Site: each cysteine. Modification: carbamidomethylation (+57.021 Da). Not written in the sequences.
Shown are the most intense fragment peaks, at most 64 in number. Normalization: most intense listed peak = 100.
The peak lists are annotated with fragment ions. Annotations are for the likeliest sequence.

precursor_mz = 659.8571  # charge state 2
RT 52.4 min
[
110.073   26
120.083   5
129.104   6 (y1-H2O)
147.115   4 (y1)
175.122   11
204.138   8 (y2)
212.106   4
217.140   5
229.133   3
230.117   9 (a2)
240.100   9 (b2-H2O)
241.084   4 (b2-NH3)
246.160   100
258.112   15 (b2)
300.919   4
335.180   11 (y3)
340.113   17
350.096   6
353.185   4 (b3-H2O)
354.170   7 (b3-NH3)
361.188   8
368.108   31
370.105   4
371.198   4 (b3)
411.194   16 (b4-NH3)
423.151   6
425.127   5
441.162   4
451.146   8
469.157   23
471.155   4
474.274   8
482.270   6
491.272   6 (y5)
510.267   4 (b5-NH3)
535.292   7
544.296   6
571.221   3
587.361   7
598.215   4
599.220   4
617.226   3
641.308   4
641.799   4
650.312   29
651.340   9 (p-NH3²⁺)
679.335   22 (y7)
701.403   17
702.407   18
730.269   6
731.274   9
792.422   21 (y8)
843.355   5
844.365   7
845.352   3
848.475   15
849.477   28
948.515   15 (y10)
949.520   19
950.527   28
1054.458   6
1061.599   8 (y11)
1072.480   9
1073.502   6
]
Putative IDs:
  QEIGVIGMGVMGK	99%
Modified residues: none
Calculated monoisotopic mass: 1317.6785 Da
Error: +16.0 ppm
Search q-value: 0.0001
Taxon: Brochothrix thermosphacta
Observed mass: 1317.700 Da
Residues the ladder does not order: Q1-E2, G4-V5, G7-M8, G9-V10

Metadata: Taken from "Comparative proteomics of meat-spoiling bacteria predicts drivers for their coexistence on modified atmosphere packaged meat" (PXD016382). Sample details: material: bacterial cells; medium: meat simulation medium; time: exponential growth phase. The peptides result from digestion with trypsin. Acquisition: HCD on Q Exactive HF-X.